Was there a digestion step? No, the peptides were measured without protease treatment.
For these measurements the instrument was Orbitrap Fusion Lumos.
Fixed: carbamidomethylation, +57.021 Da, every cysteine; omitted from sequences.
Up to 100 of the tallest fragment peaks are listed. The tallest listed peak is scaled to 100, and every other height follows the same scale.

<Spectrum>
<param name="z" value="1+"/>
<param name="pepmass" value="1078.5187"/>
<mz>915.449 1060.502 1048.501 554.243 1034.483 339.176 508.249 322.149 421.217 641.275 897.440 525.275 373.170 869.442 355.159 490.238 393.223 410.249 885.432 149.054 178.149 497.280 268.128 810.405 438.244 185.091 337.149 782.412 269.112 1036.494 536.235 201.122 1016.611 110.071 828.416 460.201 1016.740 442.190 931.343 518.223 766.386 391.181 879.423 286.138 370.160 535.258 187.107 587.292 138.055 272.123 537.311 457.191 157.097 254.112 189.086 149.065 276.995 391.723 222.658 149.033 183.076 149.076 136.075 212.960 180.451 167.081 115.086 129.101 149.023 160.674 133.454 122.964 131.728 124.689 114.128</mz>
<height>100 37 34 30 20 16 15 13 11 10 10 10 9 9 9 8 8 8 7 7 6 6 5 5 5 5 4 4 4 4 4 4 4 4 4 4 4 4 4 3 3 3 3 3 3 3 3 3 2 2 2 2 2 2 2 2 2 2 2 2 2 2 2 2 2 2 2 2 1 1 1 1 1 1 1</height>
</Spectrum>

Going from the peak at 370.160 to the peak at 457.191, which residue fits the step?
The gap equals 87.031 and corresponds to serine (S), which has a residue mass of 87.032.

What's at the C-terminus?
That is tyrosine (Y).

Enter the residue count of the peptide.
It has 10 residues.

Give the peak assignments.
136.075 immonium Y, 183.076 b2, 254.112 internal SPS-H2O, 268.128 internal PST-H2O, 269.112 y2, 272.123 internal SPS, 286.138 internal PST, 339.176 b3, 370.160 y3, 373.170 internal SPST, 410.249 a4, 438.244 b4, 457.191 y4, 497.280 a5, 508.249 b5-NH3, 525.275 b5, 536.235 y5-H2O, 554.243 y5, 641.275 y6, 782.412 a8, 810.405 b8, 869.442 a9, 879.423 b9-H2O, 897.440 b9, 1060.502 precursor-H2O

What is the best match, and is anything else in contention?
(-17.03)-QARVSPSTSY [99%]